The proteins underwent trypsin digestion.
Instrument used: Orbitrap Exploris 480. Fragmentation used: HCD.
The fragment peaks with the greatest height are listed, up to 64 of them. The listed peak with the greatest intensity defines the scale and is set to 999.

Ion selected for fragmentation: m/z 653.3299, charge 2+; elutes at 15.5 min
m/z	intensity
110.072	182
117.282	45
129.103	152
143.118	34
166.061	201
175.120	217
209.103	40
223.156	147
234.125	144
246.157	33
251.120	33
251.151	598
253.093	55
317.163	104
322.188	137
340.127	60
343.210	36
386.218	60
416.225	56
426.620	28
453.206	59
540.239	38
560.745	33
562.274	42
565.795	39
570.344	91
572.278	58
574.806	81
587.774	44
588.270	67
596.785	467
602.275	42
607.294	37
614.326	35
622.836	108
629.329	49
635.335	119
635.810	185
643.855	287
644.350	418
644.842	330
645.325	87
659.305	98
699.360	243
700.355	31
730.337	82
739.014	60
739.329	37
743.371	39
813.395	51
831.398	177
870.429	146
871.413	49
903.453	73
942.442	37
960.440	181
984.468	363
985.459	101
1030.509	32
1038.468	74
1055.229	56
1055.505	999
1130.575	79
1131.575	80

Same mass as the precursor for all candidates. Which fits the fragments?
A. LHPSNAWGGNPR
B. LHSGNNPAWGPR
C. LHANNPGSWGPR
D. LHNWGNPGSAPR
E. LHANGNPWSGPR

LHANGNPWSGPR (E). Per candidate, the matched b and y ions number 6 for A, 4 for B, 7 for C, 5 for D and 11 for E.

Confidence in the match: almost certain, 99%
Matched peaks:
110.072: imm. H
175.120: y1
209.103: int HA
223.156: a2
251.151: b2
322.188: b3
416.225: y4
588.270: y11-NH3++
596.785: y11++
607.294: b6
699.360: y6
813.395: y7
870.429: y8
960.440: b9-NH3
984.468: y9
1055.505: y10